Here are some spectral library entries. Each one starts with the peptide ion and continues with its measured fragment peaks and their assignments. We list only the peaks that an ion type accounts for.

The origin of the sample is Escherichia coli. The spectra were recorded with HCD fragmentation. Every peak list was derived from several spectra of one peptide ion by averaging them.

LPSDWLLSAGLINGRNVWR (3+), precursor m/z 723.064
- 159.092 1335 <W immonium>
- 175.119 2993 <y1>
- 183.150 2913 <a2>
- 211.145 2131 <b2>
- 282.109 1207 <int PSD-H2O>
- 298.176 819 <b3>
- 300.120 5365 <int PSD>
- 361.198 487 <y2>
- 389.147 1043 <int SDW>
- 394.220 9999 <y6++>
- 413.205 2045 <b4>
- 415.199 522 <int DWL>
- 486.199 2591 <int PSDW>
- 502.229 804 <int SDWL>
- 571.289 2671 <a5>
- 574.312 490 <y4>
- 581.276 365 <b5-H2O>
- 599.283 2947 <b5>
- 684.369 1495 <a6>
- 694.360 522 <b6-H2O>
- 712.367 1711 <b6>
- 719.906 401 <y13-NH3++>
- 770.411 665 <y6-NH3>
- 787.435 4444 <y6>
- 845.459 1098 <b16-H2O++>
- 884.446 1291 <y7-NH3>
- 970.518 1187 <y17-NH3++>
- 1040.546 421 <b10>
Assignment confidence: 99%

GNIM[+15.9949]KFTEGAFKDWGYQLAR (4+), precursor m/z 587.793
- 249.122 130 <int FT>
- 487.298 104 <y4>
- 642.330 157 <y10++>
- 706.358 644 <y12++>
- 761.874 148 <y13-H2O++>
- 770.879 564 <y13++>
- 885.933 550 <y15-H2O++>
- 893.464 748 <y7>
- 894.452 510 <y7 M+1>
- 894.937 9999 <y15++>
- 1008.487 1003 <y8>
- 1136.582 636 <y9>
- 1283.650 564 <y10>
- 1354.689 102 <y11>
- 1411.707 186 <y12>
- 1540.748 122 <y13>
Assignment confidence: 99%

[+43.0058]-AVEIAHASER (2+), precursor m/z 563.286
- 102.055 451 <E immonium>
- 110.072 1817 <H immonium>
- 112.087 341 <R-NH3 immonium>
- 115.051 1383 <b1>
- 157.134 626 <int IA-CO>
- 158.092 467 <y1-NH3>
- 175.119 3178 <y1>
- 181.109 329 <int AH-CO>
- 185.129 605 <int IA>
- 186.124 1290 <a2>
- 201.123 1192 <int VE-CO>
- 209.103 1164 <int AH>
- 214.119 5727 <b2>
- 215.140 895 <int EI-CO>
- 229.118 2834 <int VE>
- 243.134 362 <int EI>
- 280.140 336 <int AHA>
- 300.150 2169 <y5++>
- 304.161 287 <y2>
- 315.166 358 <a3>
- 322.187 292 <int IAH>
- 335.667 1909 <y6++>
- 342.203 250 <int VEI>
- 343.161 4931 <b3>
- 391.193 1427 <y3>
- 392.209 1500 <y7++>
- 413.237 243 <int VEIA>
- 447.725 1384 <y8-H2O++>
- 456.246 955 <b4>
- 456.729 1570 <y8++>
- 462.230 3430 <y4>
- 506.264 1112 <y9++>
- 554.772 1080 <p-NH3++>
- 582.264 409 <y5-NH3>
- 599.289 6010 <y5>
- 653.299 393 <y6-NH3>
- 670.326 9999 <y6>
- 783.410 5410 <y7>
- 894.445 771 <y8-H2O>
- 895.435 322 <y8-NH3>
- 912.452 6181 <y8>
- 1011.519 503 <y9>
Assignment confidence: 99%

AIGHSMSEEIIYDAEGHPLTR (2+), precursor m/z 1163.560
- 110.072 2494 <H immonium>
- 167.093 1947 <int GH-CO>
- 175.119 2072 <y1>
- 195.088 1105 <int GH>
- 242.150 1038 <b3>
- 276.167 1236 <y2>
- 282.119 1168 <int GHS>
- 351.213 3887 <a4>
- 379.208 4721 <b4>
- 438.246 1007 <a5>
- 448.230 1183 <b5-H2O>
- 466.240 3879 <b5>
- 486.302 9999 <y4>
- 579.270 1699 <b6-H2O>
- 597.280 2754 <b6>
- 680.384 4697 <y6>
- 684.314 1578 <b7>
- 809.427 1646 <y7>
- 813.352 1957 <b8>
- 880.462 7343 <y8>
- 942.397 4789 <b9>
- 995.487 4021 <y9>
- 1042.990 1951 <y18++>
- 1055.480 5189 <b10>
- 1071.500 3153 <y19++>
- 1154.565 4481 <p-H2O++>
- 1158.554 8574 <y10>
- 1168.564 3600 <b11>
- 1271.637 6685 <y11>
- 1331.629 1165 <b12>
- 1384.719 3156 <y12>
- 1446.654 1749 <b13>
- 1513.765 2759 <y13>
- 1642.797 1774 <y14>
- 1729.842 3703 <y15>
- 1860.886 2139 <y16>
- 1947.923 3017 <y17>
Assignment confidence: 99%

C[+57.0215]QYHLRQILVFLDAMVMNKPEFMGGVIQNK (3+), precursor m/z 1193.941
- 101.071 1329 <Q immonium>
- 104.053 1410 <M immonium>
- 120.081 2174 <F immonium>
- 129.102 4782 <y1-H2O>
- 136.076 1054 <Y immonium>
- 147.113 1107 <y1>
- 243.145 1981 <y2-H2O>
- 244.129 608 <y2-NH3>
- 261.156 3690 <y2>
- 300.155 789 <int LDA>
- 302.152 555 <int AMV>
- 318.111 1235 <int DAM>
- 341.218 7083 <int VIQ>
- 371.203 1479 <y3-H2O>
- 372.187 2095 <y3-NH3>
- 376.185 1506 <int FLD>
- 389.215 2401 <y3>
- 417.179 1328 <int DAMV>
- 447.222 1115 <int FLDA>
- 502.299 2682 <y4>
- 610.310 593 <y11++>
- 658.394 735 <y6>
- 674.356 753 <y12++>
- 715.410 2812 <y7>
- 796.898 1095 <y14++>
- 903.438 2557 <y16-NH3++>
- 911.953 954 <y16++>
- 947.474 1599 <y17++>
- 993.519 1356 <y9>
- 1004.986 2238 <y18++>
- 1061.527 2139 <y19++>
- 1126.554 602 <y20-NH3++>
- 1135.068 3877 <y20++>
- 1184.602 1627 <y21++>
- 1202.594 863 <y11-NH3>
- 1219.613 9999 <y11>
- 1241.142 2240 <y22++>
- 1347.706 1189 <y12>
- 1461.750 1492 <y13>
- 1592.792 1983 <y14>
- 1691.857 703 <y15>
Assignment confidence: 95%